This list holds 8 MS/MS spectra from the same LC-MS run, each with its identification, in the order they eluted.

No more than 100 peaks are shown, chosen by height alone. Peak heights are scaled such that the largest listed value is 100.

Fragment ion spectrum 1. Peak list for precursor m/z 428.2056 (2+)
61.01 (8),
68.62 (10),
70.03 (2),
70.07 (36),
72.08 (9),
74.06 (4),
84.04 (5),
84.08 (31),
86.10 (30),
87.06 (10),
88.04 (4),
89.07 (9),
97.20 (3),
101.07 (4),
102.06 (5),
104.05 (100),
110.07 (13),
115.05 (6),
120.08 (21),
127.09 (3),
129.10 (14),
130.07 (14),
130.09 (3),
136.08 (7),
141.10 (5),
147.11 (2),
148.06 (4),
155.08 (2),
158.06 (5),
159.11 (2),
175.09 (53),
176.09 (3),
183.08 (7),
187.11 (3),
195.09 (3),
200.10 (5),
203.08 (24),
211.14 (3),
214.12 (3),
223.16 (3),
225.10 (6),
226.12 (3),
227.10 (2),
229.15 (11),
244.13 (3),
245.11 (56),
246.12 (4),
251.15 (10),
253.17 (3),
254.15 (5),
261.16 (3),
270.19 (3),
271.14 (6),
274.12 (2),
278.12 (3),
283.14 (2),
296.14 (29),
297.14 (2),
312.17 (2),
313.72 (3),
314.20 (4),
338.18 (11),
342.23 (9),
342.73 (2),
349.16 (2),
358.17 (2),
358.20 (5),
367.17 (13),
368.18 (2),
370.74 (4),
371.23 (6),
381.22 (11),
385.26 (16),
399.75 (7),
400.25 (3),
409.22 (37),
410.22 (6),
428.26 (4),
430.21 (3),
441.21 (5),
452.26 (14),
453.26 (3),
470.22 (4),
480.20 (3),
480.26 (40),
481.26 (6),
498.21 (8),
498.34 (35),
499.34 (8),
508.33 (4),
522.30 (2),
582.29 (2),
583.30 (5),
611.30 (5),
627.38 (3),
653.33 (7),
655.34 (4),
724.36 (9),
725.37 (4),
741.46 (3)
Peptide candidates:
  MAASHLPE (confidence 95%)
Precursor mass error: +1.2 ppm; Bond coverage: 6 of 7; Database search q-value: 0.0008
Peak assignments: 148.06: y1, 245.11: y2, 358.20: y3, 582.29: y5, 653.33: y6, 724.36: y7, 203.08: b2, 274.12: b3, 498.21: b5, 611.30: b6, 227.10: y2-H2O, 480.20: b5-H2O, 175.09: a2, 470.22: a5, 583.30: a6, 278.12: internal ASH-H2O, 296.14: internal ASH, 338.18: internal SHL, 367.17: internal AASH, 409.22: internal ASHL, 70.07: immonium P, 84.04: immonium E-H2O, 86.10: immonium L/I, 102.06: immonium E, 104.05: immonium M, 110.07: immonium H, 176.09: a2 isotope, 246.12: y2 isotope, 297.14: internal ASH isotope, 368.18: internal AASH isotope, 410.22: internal ASHL isotope, 725.37: y7 isotope

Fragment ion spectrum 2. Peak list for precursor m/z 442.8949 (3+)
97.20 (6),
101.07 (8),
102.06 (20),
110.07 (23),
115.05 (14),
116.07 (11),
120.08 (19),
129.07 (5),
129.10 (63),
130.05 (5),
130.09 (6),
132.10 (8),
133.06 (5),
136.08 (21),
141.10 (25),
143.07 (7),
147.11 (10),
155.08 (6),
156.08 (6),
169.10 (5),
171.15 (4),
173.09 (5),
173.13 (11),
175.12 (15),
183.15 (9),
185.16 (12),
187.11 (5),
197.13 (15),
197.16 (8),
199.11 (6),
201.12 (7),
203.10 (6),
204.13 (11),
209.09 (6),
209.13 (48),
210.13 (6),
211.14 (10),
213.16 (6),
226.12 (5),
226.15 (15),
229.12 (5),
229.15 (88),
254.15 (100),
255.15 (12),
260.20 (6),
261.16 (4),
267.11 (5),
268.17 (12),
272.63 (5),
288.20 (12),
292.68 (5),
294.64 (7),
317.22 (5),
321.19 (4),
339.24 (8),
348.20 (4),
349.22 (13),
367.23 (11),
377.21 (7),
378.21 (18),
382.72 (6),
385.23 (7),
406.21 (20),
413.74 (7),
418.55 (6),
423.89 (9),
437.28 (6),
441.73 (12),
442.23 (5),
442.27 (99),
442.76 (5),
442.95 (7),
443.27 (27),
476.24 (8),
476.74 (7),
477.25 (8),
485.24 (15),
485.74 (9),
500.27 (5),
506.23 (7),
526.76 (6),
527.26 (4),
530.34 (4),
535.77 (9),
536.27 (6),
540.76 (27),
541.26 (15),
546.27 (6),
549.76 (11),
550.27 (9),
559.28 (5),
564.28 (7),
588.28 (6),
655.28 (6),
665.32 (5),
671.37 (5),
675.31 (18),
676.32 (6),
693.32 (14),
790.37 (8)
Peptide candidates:
  K[+114.0429]YPIHESEPL (confidence 99%)
Precursor mass error: +1.0 ppm; Bond coverage: 5 of 9; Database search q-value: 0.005
Peak assignments: 132.10: y1, 229.15: y2, 406.21: b2, 377.21: b5++, 485.24: b7++, 549.76: b8++, 211.14: y2-H2O, 693.32: y6-H2O, 476.24: b7-H2O++, 540.76: b8-H2O++, 378.21: a2, 348.20: internal PIH, 477.25: internal PIHE, 564.28: internal PIHES, 102.06: immonium E, 110.07: immonium H, 136.08: immonium Y, 476.74: b7-H2O++ isotope, 485.74: b7++ isotope, 541.26: b8-H2O++ isotope, 550.27: b8++ isotope

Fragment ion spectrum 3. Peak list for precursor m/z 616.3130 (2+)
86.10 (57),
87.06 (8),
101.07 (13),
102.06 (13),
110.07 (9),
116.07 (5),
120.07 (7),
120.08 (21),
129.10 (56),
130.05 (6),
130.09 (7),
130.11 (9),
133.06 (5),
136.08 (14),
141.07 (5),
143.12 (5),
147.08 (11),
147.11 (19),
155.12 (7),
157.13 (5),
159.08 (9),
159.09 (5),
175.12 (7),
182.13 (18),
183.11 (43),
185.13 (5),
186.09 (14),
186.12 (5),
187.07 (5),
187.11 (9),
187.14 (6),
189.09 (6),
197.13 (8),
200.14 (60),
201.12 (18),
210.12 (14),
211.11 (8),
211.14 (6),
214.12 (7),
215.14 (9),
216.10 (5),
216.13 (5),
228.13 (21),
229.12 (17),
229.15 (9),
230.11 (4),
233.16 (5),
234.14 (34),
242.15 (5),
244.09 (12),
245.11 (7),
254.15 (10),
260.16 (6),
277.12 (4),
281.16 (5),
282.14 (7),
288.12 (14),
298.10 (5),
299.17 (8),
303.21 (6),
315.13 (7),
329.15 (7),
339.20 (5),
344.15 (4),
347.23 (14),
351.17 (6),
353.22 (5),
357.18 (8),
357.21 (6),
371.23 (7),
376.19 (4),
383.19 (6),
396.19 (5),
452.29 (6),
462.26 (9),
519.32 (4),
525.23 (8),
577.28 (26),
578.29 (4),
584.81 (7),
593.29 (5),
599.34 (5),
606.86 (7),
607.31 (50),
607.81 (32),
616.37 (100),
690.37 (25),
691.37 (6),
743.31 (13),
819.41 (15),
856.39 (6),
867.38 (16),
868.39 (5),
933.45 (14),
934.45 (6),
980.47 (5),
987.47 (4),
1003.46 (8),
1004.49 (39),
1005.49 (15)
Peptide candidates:
  QVANEIDDISK (confidence 99%)
Precursor mass error: +1.8 ppm; Bond coverage: 9 of 10; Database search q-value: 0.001
Peak assignments: 147.11: y1, 234.14: y2, 347.23: y3, 462.26: y4, 577.28: y5, 690.37: y6, 819.41: y7, 933.45: y8, 1004.49: y9, 228.13: b2, 299.17: b3, 129.10: y1-H2O, 130.09: y1-NH3, 216.13: y2-H2O, 987.47: y9-NH3, 210.12: b2-H2O, 211.11: b2-NH3, 281.16: b3-H2O, 282.14: b3-NH3, 396.19: b4-NH3, 525.23: b5-NH3, 867.38: b8-H2O, 980.47: b9-H2O, 101.07: a1, 200.14: a2, 607.31: precursor-H2O++, 183.11: internal IS-H2O, 186.09: internal AN, 201.12: internal IS, 216.10: internal NE-CO, 229.12: internal ID, 244.09: internal NE, 315.13: internal ANE, 344.15: internal IDD, 357.18: internal NEI, 86.10: immonium L/I, 87.06: immonium N, 102.06: immonium E, 130.11: y1-H2O isotope, 578.29: y5 isotope, 607.81: precursor-H2O++ isotope, 691.37: y6 isotope, 868.39: b8-H2O isotope, 934.45: y8 isotope, 1005.49: y9 isotope

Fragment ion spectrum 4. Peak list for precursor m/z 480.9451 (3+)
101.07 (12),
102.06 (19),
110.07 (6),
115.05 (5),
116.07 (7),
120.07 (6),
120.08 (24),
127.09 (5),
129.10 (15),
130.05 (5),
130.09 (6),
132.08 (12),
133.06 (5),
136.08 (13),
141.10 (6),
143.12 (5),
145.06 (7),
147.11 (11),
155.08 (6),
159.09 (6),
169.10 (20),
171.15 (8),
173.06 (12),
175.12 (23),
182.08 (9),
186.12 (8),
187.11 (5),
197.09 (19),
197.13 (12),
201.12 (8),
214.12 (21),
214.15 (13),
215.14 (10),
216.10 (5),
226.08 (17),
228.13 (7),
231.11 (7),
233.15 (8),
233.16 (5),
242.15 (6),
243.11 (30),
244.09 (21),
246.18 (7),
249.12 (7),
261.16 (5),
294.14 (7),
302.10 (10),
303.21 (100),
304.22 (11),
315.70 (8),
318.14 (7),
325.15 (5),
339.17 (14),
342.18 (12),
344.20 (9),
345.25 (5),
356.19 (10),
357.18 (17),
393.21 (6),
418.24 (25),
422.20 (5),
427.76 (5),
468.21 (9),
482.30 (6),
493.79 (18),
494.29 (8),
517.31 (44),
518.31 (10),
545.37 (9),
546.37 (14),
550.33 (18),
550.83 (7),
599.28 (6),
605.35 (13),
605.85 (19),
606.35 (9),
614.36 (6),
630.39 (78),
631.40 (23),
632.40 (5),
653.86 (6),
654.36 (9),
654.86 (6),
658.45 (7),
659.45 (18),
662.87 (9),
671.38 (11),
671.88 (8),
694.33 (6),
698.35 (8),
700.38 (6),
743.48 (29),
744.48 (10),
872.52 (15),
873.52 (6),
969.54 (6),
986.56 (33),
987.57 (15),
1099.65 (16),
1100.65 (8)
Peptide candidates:
  VNQLNEIIVDKR (confidence 99%)
Precursor mass error: +2.7 ppm; Bond coverage: 11 of 11; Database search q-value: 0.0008
Peak assignments: 175.12: y1, 303.21: y2, 418.24: y3, 517.31: y4, 630.39: y5, 315.70: y5++, 743.48: y6, 872.52: y7, 986.56: y8, 493.79: y8++, 1099.65: y9, 550.33: y9++, 614.36: y10++, 671.38: y11++, 214.12: b2, 342.18: b3, 698.35: b6, 427.76: y7-H2O++, 969.54: y8-NH3, 605.35: y10-H2O++, 605.85: y10-NH3++, 662.87: y11-NH3++, 197.09: b2-NH3, 325.15: b3-NH3, 186.12: a2, 214.15: internal QL-CO, 216.10: internal NE-CO, 226.08: internal NE-H2O, 228.13: internal LN, 242.15: internal QL, 243.11: internal NQ, 244.09: internal NE, 339.17: internal LNE-H2O, 356.19: internal NQL, 357.18: internal LNE, 101.07: immonium Q, 102.06: immonium E, 304.22: y2 isotope, 494.29: y8++ isotope, 518.31: y4 isotope, 550.83: y9++ isotope, 606.35: y10-NH3++ isotope, 631.40: y5 isotope, 632.40: y5 2nd isotope, 671.88: y11++ isotope, 744.48: y6 isotope, 873.52: y7 isotope, 987.57: y8 isotope, 1100.65: y9 isotope

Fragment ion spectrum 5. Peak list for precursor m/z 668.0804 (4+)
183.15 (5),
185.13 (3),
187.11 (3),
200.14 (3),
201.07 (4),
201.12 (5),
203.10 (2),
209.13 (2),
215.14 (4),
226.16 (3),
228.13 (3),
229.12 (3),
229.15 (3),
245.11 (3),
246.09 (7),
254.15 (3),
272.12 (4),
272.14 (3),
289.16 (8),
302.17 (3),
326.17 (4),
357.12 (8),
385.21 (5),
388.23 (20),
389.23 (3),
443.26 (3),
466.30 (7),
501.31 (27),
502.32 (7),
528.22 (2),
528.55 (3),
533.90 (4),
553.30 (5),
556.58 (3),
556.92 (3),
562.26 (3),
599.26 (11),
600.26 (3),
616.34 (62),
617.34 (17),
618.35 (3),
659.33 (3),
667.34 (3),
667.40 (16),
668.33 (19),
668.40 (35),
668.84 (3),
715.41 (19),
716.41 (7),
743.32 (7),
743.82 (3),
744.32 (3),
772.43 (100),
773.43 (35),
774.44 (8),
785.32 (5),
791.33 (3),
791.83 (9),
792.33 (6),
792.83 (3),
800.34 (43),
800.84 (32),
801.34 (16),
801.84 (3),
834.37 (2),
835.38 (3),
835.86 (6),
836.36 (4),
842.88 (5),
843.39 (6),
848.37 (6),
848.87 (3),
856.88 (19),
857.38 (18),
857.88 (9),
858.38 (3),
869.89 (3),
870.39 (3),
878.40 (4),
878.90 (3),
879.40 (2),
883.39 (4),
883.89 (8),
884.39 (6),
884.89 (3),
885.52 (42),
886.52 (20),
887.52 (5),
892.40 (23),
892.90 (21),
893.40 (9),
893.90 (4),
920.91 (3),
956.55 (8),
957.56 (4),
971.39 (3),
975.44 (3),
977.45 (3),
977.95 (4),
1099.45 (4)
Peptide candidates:
  C[+125.0477]QK[+114.0429]GEGEQKEENIAIGVDLVNR selected as M+1 (confidence 99%)
Bond coverage: 15 of 21
Peak assignments: 289.16: y2, 388.23: y3, 501.31: y4, 616.34: y5, 715.41: y6, 772.43: y7, 885.52: y8, 443.26: y8++, 956.55: y9, 357.12: b2, 599.26: b3, 785.32: b5, 971.39: b7, 1099.45: b8, 743.32: b11++, 800.34: b12++, 533.90: b12+++, 856.88: b13++, 892.40: b14++, 977.45: b16++, 272.14: y2-NH3, 791.33: b12-H2O++, 791.83: b12-NH3++, 848.37: b13-NH3++, 883.39: b14-H2O++, 883.89: b14-NH3++, 201.07: a1, 185.13: internal IA, 200.14: internal NI-CO, 201.12: internal DL-CO, 228.13: internal NI, 229.12: internal DL, 272.12: internal GVD, 385.21: internal IGVD, 389.23: y3 isotope, 502.32: y4 isotope, 600.26: b3 isotope, 617.34: y5 isotope, 618.35: y5 2nd isotope, 716.41: y6 isotope, 743.82: b11++ isotope, 744.32: b11++ 2nd isotope, 773.43: y7 isotope, 774.44: y7 2nd isotope, 792.33: b12-NH3++ isotope, 792.83: b12-NH3++ 2nd isotope, 800.84: b12++ isotope, 801.34: b12++ 2nd isotope, 801.84: b12++ 3rd isotope, 848.87: b13-NH3++ isotope, 857.38: b13++ isotope, 857.88: b13++ 2nd isotope, 858.38: b13++ 3rd isotope, 884.39: b14-NH3++ isotope, 884.89: b14-NH3++ 2nd isotope, 886.52: y8 isotope, 887.52: y8 2nd isotope, 892.90: b14++ isotope, 893.40: b14++ 2nd isotope, 893.90: b14++ 3rd isotope, 957.56: y9 isotope, 977.95: b16++ isotope

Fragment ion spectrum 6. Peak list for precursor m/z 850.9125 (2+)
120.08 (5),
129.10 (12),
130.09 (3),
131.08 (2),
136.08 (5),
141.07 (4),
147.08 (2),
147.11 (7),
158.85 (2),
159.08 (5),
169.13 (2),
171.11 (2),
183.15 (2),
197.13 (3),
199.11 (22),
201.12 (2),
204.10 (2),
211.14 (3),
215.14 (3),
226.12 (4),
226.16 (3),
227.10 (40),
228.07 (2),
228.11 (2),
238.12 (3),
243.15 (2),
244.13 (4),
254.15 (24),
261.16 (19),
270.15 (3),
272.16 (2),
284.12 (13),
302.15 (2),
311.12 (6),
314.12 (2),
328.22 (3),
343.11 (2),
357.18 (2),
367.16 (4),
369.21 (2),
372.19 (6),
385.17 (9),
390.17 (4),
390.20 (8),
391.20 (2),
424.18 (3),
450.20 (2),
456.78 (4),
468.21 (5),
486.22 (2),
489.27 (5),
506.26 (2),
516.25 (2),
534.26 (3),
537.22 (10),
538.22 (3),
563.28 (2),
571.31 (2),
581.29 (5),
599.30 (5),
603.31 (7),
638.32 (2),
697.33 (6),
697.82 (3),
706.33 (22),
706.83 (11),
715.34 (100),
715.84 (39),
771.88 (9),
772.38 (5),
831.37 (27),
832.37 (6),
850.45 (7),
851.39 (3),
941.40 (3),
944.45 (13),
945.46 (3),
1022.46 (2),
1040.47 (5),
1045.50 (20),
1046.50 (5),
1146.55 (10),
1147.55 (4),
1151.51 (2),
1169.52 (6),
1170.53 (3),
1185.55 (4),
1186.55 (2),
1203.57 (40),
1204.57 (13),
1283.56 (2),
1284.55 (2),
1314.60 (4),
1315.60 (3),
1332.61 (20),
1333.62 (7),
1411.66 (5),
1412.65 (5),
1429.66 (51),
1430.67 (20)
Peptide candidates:
  GTLPEGTTIC[+125.0477]NVENK (confidence 99%)
Precursor mass error: +1.0 ppm; Bond coverage: 13 of 14; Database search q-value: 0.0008
Peak assignments: 147.11: y1, 261.16: y2, 390.20: y3, 489.27: y4, 603.31: y5, 831.37: y6, 944.45: y7, 1045.50: y8, 1146.55: y9, 1203.57: y10, 1332.61: y11, 1429.66: y12, 715.34: y12++, 771.88: y13++, 159.08: b2, 272.16: b3, 369.21: b4, 129.10: y1-H2O, 130.09: y1-NH3, 243.15: y2-H2O, 244.13: y2-NH3, 372.19: y3-H2O, 1185.55: y10-H2O, 1314.60: y11-H2O, 1411.66: y12-H2O, 1412.65: y12-NH3, 706.33: y12-H2O++, 141.07: b2-H2O, 254.15: b3-H2O, 638.32: b7-H2O, 131.08: a2, 183.15: internal LP-CO, 197.13: internal TL-H2O, 199.11: internal PE-CO, 211.14: internal LP, 215.14: internal TL, 227.10: internal PE, 284.12: internal PEG, 343.11: internal C[+125.0477]N, 385.17: internal PEGT, 486.22: internal PEGTT, 599.30: internal PEGTTI, 228.11: internal PE isotope, 391.20: y3 isotope, 706.83: y12-H2O++ isotope, 715.84: y12++ isotope, 772.38: y13++ isotope, 832.37: y6 isotope, 945.46: y7 isotope, 1046.50: y8 isotope, 1147.55: y9 isotope, 1186.55: y10-H2O isotope, 1204.57: y10 isotope, 1333.62: y11 isotope, 1430.67: y12 isotope

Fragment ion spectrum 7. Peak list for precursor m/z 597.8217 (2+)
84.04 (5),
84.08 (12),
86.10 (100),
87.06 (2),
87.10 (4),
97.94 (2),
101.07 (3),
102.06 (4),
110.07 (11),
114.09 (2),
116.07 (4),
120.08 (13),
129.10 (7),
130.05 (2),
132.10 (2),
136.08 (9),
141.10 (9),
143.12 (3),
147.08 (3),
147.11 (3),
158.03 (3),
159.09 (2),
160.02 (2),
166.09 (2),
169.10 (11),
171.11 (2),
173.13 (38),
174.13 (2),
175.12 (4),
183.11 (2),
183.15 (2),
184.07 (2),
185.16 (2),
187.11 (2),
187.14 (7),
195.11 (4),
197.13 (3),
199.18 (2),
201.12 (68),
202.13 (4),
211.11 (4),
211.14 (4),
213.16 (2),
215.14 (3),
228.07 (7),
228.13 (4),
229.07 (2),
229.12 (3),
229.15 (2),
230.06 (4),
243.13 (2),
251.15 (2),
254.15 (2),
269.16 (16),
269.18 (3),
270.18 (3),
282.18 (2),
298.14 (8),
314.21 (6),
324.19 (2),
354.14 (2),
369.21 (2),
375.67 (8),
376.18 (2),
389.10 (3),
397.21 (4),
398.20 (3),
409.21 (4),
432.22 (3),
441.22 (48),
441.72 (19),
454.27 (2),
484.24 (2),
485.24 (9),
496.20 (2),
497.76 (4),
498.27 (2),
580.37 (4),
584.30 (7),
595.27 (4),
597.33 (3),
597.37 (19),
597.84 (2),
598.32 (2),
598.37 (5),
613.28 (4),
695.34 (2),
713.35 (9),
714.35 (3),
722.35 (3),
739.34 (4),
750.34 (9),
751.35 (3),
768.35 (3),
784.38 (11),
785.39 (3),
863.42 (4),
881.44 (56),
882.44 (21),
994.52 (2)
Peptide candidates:
  SLIPAEVSEHL (confidence 99%)
Precursor mass error: -0.3 ppm; Bond coverage: 9 of 10; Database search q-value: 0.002
Peak assignments: 132.10: y1, 269.16: y2, 398.20: y3, 485.24: y4, 584.30: y5, 713.35: y6, 784.38: y7, 881.44: y8, 441.22: y8++, 994.52: y9, 497.76: y9++, 201.12: b2, 314.21: b3, 114.09: y1-H2O, 251.15: y2-H2O, 695.34: y6-H2O, 863.42: y8-H2O, 432.22: y8-H2O++, 183.11: b2-H2O, 173.13: a2, 141.10: internal PA-CO, 169.10: internal PA, 183.15: internal IP-CO, 187.11: internal VS, 211.11: internal EV-H2O, 211.14: internal IP, 229.12: internal EV, 282.18: internal IPA, 298.14: internal PAE, 354.14: internal SEH, 397.21: internal PAEV, 484.24: internal PAEVS, 613.28: internal PAEVSE, 84.04: immonium E-H2O, 86.10: immonium L/I, 102.06: immonium E, 110.07: immonium H, 87.10: immonium L/I isotope, 174.13: a2 isotope, 202.13: b2 isotope, 441.72: y8++ isotope, 498.27: y9++ isotope, 714.35: y6 isotope, 785.39: y7 isotope, 882.44: y8 isotope

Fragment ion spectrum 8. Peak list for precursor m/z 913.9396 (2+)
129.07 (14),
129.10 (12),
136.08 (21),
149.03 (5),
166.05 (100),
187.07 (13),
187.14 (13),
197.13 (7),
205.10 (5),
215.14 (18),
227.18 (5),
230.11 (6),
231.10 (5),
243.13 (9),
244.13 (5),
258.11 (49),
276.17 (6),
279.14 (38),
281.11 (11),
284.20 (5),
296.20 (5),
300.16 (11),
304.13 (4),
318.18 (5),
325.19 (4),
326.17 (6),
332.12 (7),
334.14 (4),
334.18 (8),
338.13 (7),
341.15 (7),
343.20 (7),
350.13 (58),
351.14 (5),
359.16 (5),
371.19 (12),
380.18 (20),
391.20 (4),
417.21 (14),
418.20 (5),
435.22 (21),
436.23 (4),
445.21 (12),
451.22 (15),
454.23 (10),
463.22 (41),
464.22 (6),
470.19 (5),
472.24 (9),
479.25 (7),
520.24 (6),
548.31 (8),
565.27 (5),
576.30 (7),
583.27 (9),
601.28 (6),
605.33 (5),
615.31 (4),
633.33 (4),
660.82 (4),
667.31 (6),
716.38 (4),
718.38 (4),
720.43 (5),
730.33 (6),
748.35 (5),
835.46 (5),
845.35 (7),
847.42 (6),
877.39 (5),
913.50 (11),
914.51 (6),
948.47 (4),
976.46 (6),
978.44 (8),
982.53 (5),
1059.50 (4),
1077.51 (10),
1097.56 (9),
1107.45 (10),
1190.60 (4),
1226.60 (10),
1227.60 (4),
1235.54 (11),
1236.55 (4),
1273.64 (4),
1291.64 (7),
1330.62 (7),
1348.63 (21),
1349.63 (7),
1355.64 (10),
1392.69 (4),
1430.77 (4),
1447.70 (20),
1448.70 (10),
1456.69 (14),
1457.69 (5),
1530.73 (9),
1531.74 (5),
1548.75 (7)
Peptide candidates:
  AGELTEEDFDKIVTIM[+15.9949] (confidence 99%)
Precursor mass error: -0.5 ppm; Bond coverage: 14 of 15; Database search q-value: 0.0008
Peak assignments: 166.05: y1, 279.14: y2, 380.18: y3, 479.25: y4, 720.43: y6, 835.46: y7, 982.53: y8, 1097.56: y9, 1226.60: y10, 1355.64: y11, 1456.69: y12, 129.07: b2, 258.11: b3, 371.19: b4, 472.24: b5, 601.28: b6, 730.33: b7, 845.35: b8, 1107.45: b10, 1235.54: b11, 1348.63: b12, 1447.70: b13, 1548.75: b14, 215.14: y2-CH4SO, 1291.64: y11-CH4SO, 1392.69: y12-CH4SO, 454.23: b5-H2O, 583.27: b6-H2O, 1330.62: b12-H2O, 1530.73: b14-H2O, 230.11: a3, 343.20: a4, 187.07: internal GE, 231.10: internal TE, 243.13: internal EL, 244.13: internal DK, 300.16: internal GEL, 391.20: internal FDK, 1227.60: y10 isotope, 1236.55: b11 isotope, 1349.63: b12 isotope, 1448.70: b13 isotope, 1457.69: y12 isotope, 1531.74: b14-H2O isotope

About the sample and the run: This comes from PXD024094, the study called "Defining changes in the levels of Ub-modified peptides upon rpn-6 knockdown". Sample species: Caenorhabditis elegans. Study of how proteasome loss changes ubiquitinated peptides in young adult Caenorhabditis elegans. Day-5 adult worms were fed control vector RNAi or rpn-6 RNAi, and diGly-modified peptides were enriched and quantified label-free. Sample conditions: material: whole worms; genotype: wild type; time: day 5 of adulthood; extract: diGly (K-ε-GG) peptide enrichment; treatment: vector RNAi (control). Enzyme: trypsin. Note that the data were acquired on Q Exactive HF with HCD fragmentation.